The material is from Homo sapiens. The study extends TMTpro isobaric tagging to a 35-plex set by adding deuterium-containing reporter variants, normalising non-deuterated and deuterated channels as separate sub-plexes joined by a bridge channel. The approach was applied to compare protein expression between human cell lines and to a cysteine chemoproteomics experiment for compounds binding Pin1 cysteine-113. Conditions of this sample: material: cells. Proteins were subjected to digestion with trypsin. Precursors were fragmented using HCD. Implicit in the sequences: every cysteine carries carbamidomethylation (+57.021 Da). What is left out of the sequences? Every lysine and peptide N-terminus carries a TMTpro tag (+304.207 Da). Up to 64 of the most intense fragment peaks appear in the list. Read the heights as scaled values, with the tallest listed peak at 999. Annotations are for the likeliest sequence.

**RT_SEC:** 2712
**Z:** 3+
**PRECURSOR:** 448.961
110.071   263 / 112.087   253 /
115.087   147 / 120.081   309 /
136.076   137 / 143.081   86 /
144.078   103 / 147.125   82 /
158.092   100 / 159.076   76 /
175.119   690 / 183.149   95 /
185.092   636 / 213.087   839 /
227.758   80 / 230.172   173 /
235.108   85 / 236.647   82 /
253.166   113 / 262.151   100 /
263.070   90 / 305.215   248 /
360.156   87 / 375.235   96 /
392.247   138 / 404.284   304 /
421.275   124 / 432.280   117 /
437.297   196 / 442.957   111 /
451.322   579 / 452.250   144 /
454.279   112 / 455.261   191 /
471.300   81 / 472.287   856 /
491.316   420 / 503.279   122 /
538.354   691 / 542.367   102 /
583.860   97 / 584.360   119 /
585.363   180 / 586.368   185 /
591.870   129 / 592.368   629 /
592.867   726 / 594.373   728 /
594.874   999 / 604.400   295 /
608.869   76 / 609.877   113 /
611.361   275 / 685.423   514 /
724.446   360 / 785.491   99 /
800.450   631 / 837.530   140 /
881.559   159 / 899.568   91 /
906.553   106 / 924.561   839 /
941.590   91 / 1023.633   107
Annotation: 175.119 y1; 262.151 y2; 375.235 y3; 472.287 y4; 236.647 y4 2+; 941.590 y8; 471.300 y8 2+; 404.284 b1; 491.316 b2; 604.400 b3; 437.297 b5 2+; 542.367 b7 2+; 158.092 y1-NH3; 454.279 y4-H2O; 455.261 y4-NH3; 611.361 y5-NH3; 724.446 y6-NH3; 837.530 y7-NH3; 924.561 y8-NH3; 442.957 parent-H2O 3+; 112.087 imm(R-NH3); 305.215 whole tag
Proposed sequence: VSLLRPLSR (99%)
Modified residues: only the fixed ones
Chemical formula: C54[13C]7H110N16[15N]2O15
Theoretical neutral mass: 1343.8574 Da
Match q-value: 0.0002
Organism: Homo sapiens
Neutral mass: 1343.861 Da